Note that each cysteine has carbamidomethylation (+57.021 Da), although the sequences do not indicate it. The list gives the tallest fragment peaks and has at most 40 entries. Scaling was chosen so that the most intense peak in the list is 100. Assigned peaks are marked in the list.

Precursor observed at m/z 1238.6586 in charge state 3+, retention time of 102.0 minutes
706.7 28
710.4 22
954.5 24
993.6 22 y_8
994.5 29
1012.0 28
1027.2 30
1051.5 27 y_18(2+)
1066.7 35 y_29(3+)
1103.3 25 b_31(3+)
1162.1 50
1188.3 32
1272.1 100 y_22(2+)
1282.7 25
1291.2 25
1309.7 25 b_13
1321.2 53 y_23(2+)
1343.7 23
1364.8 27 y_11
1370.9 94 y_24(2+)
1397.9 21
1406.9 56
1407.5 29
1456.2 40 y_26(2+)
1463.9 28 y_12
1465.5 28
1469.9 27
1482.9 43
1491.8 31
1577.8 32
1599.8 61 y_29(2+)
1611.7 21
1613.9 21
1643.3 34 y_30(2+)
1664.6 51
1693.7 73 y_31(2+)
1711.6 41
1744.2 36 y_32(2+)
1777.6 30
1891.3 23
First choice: NLTTSTDAVAVVHSTDLVIEAIVENQEIKSELFK
Estimated confidence: 0.90
Mods: none
Precursor mass error: +3.5 ppm
Matched intensity: 47%
Protein match: Hydroxyacyl-coenzyme A dehydrogenase, mitochondrial (HADH, A0A8V0XIM8)
Protein positions: 167-200

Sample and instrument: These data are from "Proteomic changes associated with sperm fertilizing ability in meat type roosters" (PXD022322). Biological source: Gallus gallus. Recorded for this sample: material: spermatozoa. The protein sample was treated with trypsin for digestion. Instrument: LTQ Orbitrap Velos. The fragment scans are low resolution (about ±0.5 m/z).